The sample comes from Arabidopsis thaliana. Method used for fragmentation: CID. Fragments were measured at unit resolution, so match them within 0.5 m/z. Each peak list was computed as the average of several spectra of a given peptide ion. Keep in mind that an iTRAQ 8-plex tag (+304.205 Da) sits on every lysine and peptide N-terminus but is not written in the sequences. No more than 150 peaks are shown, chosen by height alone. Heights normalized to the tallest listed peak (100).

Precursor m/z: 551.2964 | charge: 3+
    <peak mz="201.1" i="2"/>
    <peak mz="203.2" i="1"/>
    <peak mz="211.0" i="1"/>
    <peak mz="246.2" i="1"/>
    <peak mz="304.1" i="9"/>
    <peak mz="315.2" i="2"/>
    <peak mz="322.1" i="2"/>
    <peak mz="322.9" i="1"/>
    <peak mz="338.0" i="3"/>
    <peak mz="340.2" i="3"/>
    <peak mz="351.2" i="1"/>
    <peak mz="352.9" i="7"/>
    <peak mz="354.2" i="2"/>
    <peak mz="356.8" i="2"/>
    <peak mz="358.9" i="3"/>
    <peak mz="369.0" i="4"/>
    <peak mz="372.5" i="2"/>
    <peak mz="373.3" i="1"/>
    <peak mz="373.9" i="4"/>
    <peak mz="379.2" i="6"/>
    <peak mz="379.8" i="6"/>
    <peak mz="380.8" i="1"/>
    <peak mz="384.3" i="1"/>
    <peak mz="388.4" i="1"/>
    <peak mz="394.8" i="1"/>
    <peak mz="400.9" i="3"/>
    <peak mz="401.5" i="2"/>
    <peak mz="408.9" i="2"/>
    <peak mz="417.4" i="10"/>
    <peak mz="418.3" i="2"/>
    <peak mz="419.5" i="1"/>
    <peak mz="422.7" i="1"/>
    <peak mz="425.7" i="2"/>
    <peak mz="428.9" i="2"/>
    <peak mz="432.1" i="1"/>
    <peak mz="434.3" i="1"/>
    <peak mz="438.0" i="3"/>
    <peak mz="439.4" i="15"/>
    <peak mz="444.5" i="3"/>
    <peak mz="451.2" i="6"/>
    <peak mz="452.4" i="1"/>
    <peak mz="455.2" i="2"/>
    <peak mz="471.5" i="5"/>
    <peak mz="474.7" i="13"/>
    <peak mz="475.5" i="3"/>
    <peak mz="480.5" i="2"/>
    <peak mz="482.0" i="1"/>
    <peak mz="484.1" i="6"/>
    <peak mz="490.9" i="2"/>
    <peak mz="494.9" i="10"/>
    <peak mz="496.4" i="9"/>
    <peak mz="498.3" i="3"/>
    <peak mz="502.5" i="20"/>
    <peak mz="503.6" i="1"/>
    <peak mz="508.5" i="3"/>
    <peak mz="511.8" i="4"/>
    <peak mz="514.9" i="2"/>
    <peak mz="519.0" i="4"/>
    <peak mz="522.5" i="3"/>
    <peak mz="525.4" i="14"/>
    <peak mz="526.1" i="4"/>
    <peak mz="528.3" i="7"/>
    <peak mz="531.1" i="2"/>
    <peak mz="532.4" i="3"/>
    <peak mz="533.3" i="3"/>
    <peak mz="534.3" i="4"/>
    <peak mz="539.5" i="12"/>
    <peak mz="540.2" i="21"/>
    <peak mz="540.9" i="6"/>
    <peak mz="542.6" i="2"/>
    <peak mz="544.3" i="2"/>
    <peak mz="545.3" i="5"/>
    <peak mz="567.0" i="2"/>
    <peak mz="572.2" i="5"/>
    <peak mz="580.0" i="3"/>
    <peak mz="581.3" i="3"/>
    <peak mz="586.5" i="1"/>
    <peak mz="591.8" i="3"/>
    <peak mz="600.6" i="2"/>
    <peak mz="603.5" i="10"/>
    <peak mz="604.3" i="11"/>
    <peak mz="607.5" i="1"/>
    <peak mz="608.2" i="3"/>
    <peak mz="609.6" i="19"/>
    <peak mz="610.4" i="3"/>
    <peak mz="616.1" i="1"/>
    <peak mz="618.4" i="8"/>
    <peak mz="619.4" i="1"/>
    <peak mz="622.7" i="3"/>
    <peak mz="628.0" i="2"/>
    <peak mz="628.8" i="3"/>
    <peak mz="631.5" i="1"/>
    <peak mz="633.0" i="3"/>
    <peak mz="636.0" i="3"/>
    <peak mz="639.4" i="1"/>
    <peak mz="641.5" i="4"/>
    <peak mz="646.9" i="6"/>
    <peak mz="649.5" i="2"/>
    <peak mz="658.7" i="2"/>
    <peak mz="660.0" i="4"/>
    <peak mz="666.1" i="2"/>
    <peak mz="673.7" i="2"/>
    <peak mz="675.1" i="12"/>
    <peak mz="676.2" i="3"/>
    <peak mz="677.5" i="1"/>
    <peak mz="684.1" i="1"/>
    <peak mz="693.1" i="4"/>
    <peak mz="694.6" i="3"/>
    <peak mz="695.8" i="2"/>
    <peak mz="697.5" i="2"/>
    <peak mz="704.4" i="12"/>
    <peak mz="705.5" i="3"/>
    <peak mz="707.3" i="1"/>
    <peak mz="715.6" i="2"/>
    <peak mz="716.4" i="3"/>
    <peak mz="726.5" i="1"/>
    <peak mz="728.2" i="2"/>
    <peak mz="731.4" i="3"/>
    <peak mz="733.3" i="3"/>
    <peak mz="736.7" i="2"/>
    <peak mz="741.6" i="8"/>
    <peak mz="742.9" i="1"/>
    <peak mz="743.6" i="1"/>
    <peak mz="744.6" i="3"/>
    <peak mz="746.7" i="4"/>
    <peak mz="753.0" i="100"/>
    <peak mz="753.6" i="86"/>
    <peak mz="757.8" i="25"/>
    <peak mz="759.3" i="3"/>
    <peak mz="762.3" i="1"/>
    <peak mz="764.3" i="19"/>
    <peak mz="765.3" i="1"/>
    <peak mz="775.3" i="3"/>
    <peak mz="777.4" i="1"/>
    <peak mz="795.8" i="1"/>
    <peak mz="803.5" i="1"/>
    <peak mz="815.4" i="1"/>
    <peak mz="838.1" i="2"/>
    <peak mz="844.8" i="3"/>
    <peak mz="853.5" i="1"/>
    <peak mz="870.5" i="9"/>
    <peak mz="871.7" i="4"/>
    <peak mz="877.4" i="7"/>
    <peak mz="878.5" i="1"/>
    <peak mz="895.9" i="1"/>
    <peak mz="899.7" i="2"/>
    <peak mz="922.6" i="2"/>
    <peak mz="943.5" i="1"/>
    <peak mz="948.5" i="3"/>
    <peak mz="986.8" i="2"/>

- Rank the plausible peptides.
  WDSALATWLRE (prob. 99%)

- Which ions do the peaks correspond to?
  y(2) 304.1
y(3) 417.4
y(4) 603.5
y(5) 704.4
b(4) 764.3
b(5) 877.4
b(5)(2+) 439.4
b(6) 948.5
b(6)(2+) 474.7
b(7)(2+) 525.4
b(9)(2+) 675.1
b(10)(2+) 753.0
y(7)-H2O 870.5
b(8)-H2O(2+) 609.6
y(3) 13C 418.3
y(5) 13C 705.5
b(4) 13C 765.3
y(7)-H2O 13C 871.7
b(5) 13C 878.5

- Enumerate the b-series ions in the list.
  b4, b5, b6, b7, b9 and b10.